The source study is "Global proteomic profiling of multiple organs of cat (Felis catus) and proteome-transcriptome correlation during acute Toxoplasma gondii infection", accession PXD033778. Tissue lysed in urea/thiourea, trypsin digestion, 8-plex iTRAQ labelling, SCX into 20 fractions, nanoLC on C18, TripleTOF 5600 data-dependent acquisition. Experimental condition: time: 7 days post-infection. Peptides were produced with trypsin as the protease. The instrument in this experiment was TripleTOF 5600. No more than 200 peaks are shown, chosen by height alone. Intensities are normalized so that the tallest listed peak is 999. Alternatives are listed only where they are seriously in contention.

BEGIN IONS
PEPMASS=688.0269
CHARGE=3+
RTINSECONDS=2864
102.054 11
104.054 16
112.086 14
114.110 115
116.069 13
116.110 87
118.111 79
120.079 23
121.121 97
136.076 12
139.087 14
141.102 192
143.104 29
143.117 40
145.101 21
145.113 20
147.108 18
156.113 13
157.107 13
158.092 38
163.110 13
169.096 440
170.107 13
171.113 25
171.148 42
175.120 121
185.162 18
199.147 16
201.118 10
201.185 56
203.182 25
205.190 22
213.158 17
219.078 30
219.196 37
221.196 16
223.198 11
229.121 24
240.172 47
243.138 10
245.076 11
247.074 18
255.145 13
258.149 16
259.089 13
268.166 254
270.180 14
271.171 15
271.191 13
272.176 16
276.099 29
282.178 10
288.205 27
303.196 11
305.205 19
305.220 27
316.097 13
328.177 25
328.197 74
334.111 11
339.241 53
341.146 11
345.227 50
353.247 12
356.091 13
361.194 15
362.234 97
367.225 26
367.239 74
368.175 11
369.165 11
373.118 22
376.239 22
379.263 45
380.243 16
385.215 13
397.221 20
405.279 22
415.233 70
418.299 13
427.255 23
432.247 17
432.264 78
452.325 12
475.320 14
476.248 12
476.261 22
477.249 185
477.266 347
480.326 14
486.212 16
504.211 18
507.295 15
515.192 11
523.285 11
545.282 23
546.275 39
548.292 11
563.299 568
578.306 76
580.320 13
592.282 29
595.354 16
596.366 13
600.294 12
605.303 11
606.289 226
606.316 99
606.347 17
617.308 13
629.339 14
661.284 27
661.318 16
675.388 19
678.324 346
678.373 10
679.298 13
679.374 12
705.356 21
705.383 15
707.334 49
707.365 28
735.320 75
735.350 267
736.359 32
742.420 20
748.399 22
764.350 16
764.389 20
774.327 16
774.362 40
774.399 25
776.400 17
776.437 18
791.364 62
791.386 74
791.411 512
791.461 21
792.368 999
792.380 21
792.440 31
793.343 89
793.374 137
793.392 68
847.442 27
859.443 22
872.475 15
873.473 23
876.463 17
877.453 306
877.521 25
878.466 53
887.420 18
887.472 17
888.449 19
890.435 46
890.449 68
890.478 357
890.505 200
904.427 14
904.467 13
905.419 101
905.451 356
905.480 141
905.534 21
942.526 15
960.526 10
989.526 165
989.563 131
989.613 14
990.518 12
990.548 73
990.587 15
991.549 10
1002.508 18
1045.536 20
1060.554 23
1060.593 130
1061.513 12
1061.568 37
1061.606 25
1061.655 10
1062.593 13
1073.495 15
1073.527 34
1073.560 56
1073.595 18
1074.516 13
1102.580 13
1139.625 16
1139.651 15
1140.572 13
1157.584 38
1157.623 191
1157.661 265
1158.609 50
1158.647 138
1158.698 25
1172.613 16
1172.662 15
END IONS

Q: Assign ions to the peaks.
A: 792.368 (b5+); 563.299 (y5+); 791.411 (y7+); 169.096 (internal-PA); 890.478 (y8+); 905.451 (b6+); 477.266 (b2+); 678.324 (y6+); 735.350 (b4+); 268.166 (internal-GIP); 141.102 (internal-PA-CO); 1157.623 (y11+); 989.526 (y9+); 1060.593 (y10+); 175.120 (y1+); 114.110 (reporter); 606.316 (b3+); 362.234 (b1+); 121.121 (reporter); 116.110 (reporter); 118.111 (reporter); 432.264 (y4+); 578.306 (a3+); 328.197 (y3-NH3+); 415.233 (y4-NH3+); 345.227 (y3+); 143.117 (internal-GI-CO); 774.362 (b5-H2O+); 546.275 (y5-NH3+); 158.092 (y1-NH3+); 1073.527 (b8+); 736.359 (b4+ M+1); 219.078 (internal-MS); 288.205 (y2+); 774.399 (y7-NH3+); 171.113 (internal-GI); 229.121 (internal-ID); 427.255 (internal-VVID); 545.282 (y5-H2O+); 247.074 (internal-DM); 1002.508 (b7+); 104.054 (immonium M); 1139.625 (y11-H2O+); 1172.613 (b9+); 872.475 (y8-H2O+); 112.086 (immonium R-NH3); 270.180 (internal-AVV); 316.097 (internal-DMS-H2O); 245.076 (internal-DE); 334.111 (internal-DMS)

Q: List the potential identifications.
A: (itraq8)-GDEEGIPAVVIDMSGLR (confidence 99%)

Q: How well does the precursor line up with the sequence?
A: Against the calculated m/z of 688.0312, the error is -6.3 ppm.

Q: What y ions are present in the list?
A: y1, y2, y3, y4, y5, y6, y7, y8, y9, y10 and y11.